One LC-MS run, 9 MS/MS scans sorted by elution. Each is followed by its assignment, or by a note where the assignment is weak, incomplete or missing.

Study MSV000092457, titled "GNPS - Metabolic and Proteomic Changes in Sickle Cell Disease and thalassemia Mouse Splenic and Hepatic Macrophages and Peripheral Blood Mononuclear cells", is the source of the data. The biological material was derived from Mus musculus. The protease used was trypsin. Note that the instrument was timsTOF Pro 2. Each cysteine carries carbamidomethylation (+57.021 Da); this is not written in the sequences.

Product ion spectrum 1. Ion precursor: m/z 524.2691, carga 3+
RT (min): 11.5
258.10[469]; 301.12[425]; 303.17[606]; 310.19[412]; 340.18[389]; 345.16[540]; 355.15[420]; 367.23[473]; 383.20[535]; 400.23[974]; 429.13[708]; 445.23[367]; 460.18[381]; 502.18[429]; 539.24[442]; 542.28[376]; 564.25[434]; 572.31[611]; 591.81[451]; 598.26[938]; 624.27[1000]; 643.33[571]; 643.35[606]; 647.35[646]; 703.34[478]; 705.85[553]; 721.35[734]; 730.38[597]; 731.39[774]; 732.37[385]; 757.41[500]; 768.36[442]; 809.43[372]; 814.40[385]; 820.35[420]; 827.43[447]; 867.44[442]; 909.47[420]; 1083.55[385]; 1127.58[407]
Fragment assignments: y3+ +PQR 400.23, y5+ +TA 572.31, y6+ +A 643.35, y7+ +S 730.38, y8+ +P 827.43, y3-NH3+ 383.20, y8-H2O+ 809.43, b5-H2O+ 598.26
Candidates, best first:
* DYHSLKPSATAPQR (fairly high, 90%)
Mods: none; Chemical formula: C68H107N21O22; Error: -2.9 ppm; Intensity explained: 24%

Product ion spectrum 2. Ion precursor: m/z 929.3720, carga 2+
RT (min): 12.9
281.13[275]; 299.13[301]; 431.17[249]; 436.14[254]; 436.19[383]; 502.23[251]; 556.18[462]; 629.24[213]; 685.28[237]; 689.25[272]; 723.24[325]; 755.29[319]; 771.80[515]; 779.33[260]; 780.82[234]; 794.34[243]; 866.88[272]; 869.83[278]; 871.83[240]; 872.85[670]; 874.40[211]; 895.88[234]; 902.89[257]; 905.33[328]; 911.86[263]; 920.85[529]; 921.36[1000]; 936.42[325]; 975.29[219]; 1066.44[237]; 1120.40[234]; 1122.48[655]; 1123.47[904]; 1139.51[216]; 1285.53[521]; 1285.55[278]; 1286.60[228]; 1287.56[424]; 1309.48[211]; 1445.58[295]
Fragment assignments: y3+ +CEK 436.19, y8+ 936.42, y10+ +GE 1122.48, y11+ +Y 1285.53, y12+ +C 1445.58, b3+ +NPS 299.13, y13-NH3++ 771.80, b3-H2O+ 281.13, b5-NH3+ 556.18, b10-H2O+ 1120.40, prec-NH3++ 920.85
Candidates, best first:
* NPSNCYGEESNAVCEK (fairly high, 90%)
Mods: only the fixed ones; Chemical formula: C73H112N22O31S2; Error: -0.6 ppm; Intensity explained: 33%

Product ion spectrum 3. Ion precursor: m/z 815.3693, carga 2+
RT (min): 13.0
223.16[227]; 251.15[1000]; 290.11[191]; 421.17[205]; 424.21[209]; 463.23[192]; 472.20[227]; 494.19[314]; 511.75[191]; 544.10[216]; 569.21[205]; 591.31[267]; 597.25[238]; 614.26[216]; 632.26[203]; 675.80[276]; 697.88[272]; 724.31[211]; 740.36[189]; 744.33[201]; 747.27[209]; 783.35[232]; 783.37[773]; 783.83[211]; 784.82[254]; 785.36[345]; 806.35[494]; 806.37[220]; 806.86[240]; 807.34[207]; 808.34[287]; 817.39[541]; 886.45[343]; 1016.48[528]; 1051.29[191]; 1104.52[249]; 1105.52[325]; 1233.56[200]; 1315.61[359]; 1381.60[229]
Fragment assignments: y9+ 1016.48, b2+ +HL 251.15, b5+ +M[Oxidation]ES 614.26, b4-CH4SO+ 463.23, prec-CH4SO++ 783.37, prec-H2O++ 806.37, prec-NH3++ 806.86
Candidates, best first:
* HLM[Oxidation]ESPANEMTPTR (low, 60%)

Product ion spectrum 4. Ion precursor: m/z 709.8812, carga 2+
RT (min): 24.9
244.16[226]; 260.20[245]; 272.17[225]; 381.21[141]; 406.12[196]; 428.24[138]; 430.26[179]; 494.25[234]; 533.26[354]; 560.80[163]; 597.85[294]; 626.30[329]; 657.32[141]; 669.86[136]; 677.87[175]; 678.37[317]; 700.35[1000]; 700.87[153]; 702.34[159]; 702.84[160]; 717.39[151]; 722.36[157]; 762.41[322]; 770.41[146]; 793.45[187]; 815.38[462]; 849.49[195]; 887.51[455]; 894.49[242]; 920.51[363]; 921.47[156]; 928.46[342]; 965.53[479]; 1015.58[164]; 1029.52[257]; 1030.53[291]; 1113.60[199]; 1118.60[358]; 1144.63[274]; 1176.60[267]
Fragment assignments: y2+ +IK 260.20, y5+ +YSM[Oxidation] 657.32, y6+ +L 770.41, y9+ +ATS 1029.52, y10+ +F 1176.60, b7+ 762.41, y4-CH4SO+ 430.26, y7-CH4SO+ 793.45, y8-CH4SO+ 894.49, y9-CH4SO+ 965.53, prec-CH4SO++ 677.87, prec-H2O++ 700.87, y9+ 13C 1030.53
Candidates, best first:
* KNFATSLYSM[Oxidation]IK (fairly high, 90%)
Mods: oxidation on M10; Chemical formula: C64H103N15O19S; Error: +14.3 ppm; Intensity explained: 30%

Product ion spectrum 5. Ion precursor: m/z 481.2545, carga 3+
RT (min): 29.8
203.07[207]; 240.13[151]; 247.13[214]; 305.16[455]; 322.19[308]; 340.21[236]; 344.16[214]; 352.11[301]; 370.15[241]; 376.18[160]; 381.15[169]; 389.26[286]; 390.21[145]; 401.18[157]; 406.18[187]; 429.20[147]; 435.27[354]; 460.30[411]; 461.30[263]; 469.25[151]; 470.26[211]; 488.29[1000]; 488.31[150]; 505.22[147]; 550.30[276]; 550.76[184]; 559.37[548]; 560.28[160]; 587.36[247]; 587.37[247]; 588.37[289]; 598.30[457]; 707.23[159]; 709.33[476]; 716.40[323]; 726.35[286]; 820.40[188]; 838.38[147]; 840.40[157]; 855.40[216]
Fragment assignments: y2+ +FR 322.19, y3+ +F 469.25, y5+ +QE 726.35, y6+ +E 855.40, b4+ 488.29, b5+ +V 587.36, b6+ +E 716.40, y2-NH3+ 305.16, y5-NH3+ 709.33, a3+ 389.26, a4+ 460.30, a5+ 559.37
Candidates, best first:
* RFIAVEQEFFR (high, 99%)
Mods: none; Chemical formula: C68H100N18O17; Error: -6.7 ppm; Intensity explained: 44%

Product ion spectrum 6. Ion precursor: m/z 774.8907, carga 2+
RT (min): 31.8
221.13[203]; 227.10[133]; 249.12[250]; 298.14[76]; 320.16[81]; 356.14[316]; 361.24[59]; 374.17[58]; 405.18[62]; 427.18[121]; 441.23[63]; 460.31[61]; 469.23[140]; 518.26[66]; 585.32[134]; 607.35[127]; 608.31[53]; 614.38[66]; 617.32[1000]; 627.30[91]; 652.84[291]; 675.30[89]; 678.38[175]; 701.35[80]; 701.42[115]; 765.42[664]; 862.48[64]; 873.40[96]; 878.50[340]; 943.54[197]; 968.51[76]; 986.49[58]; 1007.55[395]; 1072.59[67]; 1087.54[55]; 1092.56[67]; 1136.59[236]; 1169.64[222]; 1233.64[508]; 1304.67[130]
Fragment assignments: y11+ 1304.67, y11++ 652.84, y12++ +P 701.35, b3+ +FPE 374.17, y5-NH3+ 617.32
Candidates, best first:
* FPEVEDVVM[Oxidation]VNVR (fairly high, 90%)
Mods: oxidation on M9; Chemical formula: C68H109N17O22S; Error: +0.9 ppm; Intensity explained: 22%

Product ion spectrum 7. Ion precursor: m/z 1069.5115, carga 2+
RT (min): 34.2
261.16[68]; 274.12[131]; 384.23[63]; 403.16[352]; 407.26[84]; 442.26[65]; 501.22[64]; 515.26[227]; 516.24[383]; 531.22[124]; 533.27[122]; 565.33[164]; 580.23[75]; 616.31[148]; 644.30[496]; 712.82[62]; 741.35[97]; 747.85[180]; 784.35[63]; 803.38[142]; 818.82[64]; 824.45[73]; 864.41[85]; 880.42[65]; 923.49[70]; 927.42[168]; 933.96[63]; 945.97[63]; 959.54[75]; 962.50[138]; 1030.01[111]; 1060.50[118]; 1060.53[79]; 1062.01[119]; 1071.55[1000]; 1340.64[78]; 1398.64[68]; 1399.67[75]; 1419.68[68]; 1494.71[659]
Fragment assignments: y3+ +LFK 407.26, y5+ +GT 565.33, y8+ +CVV 923.49, y11+ +EQC 1340.64, y13+ +PG 1494.71, y13++ 747.85, b2+ +LC 274.12, b3+ +E 403.16, b4+ +L 516.24, b5+ +Q 644.30, b6+ +P 741.35, b8+ +GE 927.42, prec-H2O++ 1060.50, int LF 261.16
Candidates, best first:
* LCELQPGEQCCVVGTLFK (high, 99%)
Mods: only the fixed ones; Chemical formula: C91H148N24O29S3; Error: +3.7 ppm; Intensity explained: 48%

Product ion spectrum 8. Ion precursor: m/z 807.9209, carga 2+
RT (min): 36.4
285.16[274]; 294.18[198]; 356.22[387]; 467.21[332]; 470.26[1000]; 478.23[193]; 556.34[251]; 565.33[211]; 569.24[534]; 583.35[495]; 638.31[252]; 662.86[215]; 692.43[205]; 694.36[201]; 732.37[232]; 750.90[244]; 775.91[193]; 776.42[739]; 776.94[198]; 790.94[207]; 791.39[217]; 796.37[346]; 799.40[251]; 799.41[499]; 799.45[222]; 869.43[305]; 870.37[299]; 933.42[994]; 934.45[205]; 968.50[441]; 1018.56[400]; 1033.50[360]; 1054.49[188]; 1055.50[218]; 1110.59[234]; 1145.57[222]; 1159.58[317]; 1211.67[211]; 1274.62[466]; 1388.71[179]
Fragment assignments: y5+ 569.24, y7+ +QV 796.37, y8+ +H 933.42, y8++ 467.21, y10+ +LV 1145.57, y11+ +E 1274.62, y12++ +I 694.36, y13++ +I 750.90, b4+ 470.26, y8-CH4SO+ 869.43, y9-CH4SO+ 968.50, b5-H2O+ 565.33, prec-NH3++ 799.41, int IIE 356.22
Candidates, best first:
* NIIELVHQVSMGM[Oxidation]K (low, 55%)
* NIIELVHQVSM[Oxidation]GMK (low, 40%)

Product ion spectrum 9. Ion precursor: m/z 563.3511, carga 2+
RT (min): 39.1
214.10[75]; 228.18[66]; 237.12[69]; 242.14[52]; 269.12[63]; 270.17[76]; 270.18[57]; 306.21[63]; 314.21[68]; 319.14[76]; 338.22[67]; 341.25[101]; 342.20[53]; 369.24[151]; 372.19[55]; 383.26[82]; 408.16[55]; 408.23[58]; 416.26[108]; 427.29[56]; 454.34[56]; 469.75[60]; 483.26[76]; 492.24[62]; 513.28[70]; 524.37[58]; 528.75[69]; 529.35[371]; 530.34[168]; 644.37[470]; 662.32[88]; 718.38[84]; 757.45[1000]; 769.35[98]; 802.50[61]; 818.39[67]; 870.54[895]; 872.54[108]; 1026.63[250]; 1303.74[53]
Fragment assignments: y3+ +LQR 416.26, y4+ +I 529.35, y5+ +D 644.37, y6+ +L 757.45, y7+ +L 870.54, y9+ +GV 1026.63, b4+ 369.24, a4+ 341.25, int GVL 270.18
Candidates, best first:
* VGVLLDILQR (high, 99%)
Mods: none; Chemical formula: C51H92N14O14; Error: -3.6 ppm; Intensity explained: 61%